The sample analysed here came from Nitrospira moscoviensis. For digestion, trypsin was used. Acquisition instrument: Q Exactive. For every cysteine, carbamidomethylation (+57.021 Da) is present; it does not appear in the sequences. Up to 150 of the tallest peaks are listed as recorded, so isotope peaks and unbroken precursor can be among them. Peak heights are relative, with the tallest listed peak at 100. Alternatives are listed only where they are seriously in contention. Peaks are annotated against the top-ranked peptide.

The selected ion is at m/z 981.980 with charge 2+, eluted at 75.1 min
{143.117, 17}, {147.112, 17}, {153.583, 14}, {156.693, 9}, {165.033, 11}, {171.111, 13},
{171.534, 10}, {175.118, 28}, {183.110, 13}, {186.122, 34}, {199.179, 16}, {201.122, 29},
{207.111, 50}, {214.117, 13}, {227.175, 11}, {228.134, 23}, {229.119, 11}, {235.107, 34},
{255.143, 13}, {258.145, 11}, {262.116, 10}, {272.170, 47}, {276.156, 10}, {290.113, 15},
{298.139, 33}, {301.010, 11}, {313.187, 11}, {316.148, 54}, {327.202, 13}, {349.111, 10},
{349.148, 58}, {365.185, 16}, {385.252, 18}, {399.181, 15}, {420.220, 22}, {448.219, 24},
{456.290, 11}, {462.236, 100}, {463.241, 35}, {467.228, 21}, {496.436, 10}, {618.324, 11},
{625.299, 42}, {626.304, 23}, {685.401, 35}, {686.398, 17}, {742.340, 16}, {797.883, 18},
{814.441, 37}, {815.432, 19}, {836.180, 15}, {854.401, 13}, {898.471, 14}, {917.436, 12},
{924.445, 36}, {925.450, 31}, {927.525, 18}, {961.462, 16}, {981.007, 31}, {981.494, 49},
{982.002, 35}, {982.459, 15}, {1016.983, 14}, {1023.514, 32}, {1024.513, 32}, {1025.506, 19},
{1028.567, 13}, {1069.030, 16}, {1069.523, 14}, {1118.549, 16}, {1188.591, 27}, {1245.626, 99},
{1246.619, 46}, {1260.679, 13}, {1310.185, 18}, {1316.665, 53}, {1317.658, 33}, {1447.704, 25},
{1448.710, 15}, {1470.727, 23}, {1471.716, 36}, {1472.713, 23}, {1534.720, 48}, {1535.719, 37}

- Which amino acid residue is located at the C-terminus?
  Arginine (R).

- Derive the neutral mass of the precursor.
  1961.945 Da, from (m/z − 1.00728) × 2.

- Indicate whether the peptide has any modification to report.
  Modifications to report: none.

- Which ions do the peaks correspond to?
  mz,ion
175.118,y(1)
183.110,b(2)-H2O
201.122,b(2)
255.143,y(2)-NH3
272.170,y(2)
290.113,internal SMA
298.139,b(3)-H2O
316.148,b(3)
385.252,y(3)
456.290,y(4)
685.401,y(7)
814.441,y(8)
927.525,y(9)
1028.567,y(10)
1188.591,y(11)
1245.626,y(12)
1246.619,y(12) iso1
1316.665,y(13)
1317.658,y(13) iso1
1447.704,y(14)
1448.710,y(14) iso1
1534.720,y(15)
1535.719,y(15) iso1

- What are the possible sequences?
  {"VTDISMAGCTLEGATALPR": "99%"}

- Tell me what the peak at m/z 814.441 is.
  At m/z 814.441: y(8), corresponding to the last 8 residues (EGATALPR), charge 1+.

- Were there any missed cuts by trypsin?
  None were missed.

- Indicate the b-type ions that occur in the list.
  b2 and b3.

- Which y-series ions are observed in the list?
  y1, y2, y3, y4, y7, y8, y9, y10, y11, y12, y13, y14 and y15.